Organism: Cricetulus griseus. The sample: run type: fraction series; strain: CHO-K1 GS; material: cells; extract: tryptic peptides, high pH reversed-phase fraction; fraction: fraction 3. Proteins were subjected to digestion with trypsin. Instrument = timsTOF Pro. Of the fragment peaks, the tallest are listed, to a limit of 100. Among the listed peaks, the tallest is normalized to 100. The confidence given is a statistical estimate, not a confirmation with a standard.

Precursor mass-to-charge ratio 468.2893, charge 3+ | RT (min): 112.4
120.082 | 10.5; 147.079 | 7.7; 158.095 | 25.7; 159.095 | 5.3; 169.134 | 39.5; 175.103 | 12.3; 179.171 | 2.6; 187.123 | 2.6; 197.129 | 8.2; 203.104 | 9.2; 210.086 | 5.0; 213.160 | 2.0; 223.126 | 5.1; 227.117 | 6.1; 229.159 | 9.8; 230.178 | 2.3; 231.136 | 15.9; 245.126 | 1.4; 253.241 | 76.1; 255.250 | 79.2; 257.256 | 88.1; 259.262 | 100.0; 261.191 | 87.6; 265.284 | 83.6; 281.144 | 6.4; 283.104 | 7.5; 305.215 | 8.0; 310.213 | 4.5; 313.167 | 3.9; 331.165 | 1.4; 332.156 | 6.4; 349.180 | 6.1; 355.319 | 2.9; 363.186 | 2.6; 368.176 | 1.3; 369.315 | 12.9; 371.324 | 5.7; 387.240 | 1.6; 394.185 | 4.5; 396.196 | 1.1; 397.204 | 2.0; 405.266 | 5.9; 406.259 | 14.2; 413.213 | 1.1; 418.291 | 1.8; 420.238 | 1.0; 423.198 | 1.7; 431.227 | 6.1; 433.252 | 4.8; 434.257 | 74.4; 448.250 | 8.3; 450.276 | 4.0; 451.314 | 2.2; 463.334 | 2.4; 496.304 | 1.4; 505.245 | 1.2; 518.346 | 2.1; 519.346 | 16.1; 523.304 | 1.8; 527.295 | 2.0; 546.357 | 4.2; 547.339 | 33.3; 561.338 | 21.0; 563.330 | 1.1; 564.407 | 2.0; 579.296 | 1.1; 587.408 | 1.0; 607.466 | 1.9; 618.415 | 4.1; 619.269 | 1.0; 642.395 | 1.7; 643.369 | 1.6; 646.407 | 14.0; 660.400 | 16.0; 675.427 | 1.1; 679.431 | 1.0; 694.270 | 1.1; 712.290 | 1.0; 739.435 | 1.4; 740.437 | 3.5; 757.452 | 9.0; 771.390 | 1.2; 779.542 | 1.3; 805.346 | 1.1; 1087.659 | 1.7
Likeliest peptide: (tmtpro)-EIVPVLVSSR (99%)
Chemical formula: C57[13C]7H112N14[15N]2O18 | Share of listed intensity explained: 27% | Bond coverage: 7 of 9 | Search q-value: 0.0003 | Observed mass: 1401.846 Da | Residues the ladder does not order: S8-R10
Peaks accounted for: y1-NH3 at 158.095 | y2-NH3 at 245.126 | cleaved tag at 305.215 | internal IVP at 310.213 | y3-NH3 at 332.156 | y3 at 349.180 | a1 at 406.259 | y4-NH3 at 431.227 | b1 at 434.257 | y4 at 448.250 | a2 at 519.346 | b2 at 547.339 | y5 at 561.338 | a3 at 618.415 | y6-H2O at 642.395 | y6-NH3 at 643.369 | b3 at 646.407 | y6 at 660.400 | y7-H2O at 739.435 | y7-NH3 at 740.437 | y7 at 757.452